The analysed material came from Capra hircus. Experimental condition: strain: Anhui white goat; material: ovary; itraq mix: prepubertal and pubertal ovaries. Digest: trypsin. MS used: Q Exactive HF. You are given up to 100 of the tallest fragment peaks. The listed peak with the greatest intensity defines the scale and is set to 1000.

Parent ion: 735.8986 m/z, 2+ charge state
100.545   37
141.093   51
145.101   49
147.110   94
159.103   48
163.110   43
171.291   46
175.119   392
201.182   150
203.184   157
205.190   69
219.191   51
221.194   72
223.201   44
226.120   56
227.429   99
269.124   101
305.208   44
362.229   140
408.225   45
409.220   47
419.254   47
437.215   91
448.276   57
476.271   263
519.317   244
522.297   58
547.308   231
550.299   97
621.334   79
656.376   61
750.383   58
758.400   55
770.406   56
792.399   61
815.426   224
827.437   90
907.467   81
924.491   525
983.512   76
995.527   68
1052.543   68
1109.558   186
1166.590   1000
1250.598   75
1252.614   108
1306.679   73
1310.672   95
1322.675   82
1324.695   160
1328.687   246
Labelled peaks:
* 175.12 = y1+
* 656.38 = y6+
* 770.41 = y8+
* 827.44 = y9+
* 924.49 = y10+
* 995.53 = y11+
* 1052.54 = y12+
* 1109.56 = y13+
* 362.23 = b1+
* 419.25 = b2+
* 476.27 = b3+
* 547.31 = b4+
* 758.40 = b7+
* 815.43 = b8+
* 983.51 = b10+
* 907.47 = y10-NH3+
* 448.28 = a3+
* 519.32 = a4+
* 226.12 = int. GAP
* 269.12 = int. PGGG
* 305.21 = cleaved tag
Proposed sequence: [iTRAQ8plex]-GGGAPGGGPALAER
Estimated confidence: 99%
Precursor mass error: -4.6 ppm | Matched intensity: 48% | Observed mass: 1469.783 Da | Residues the ladder does not order: P9-A10, L11-E13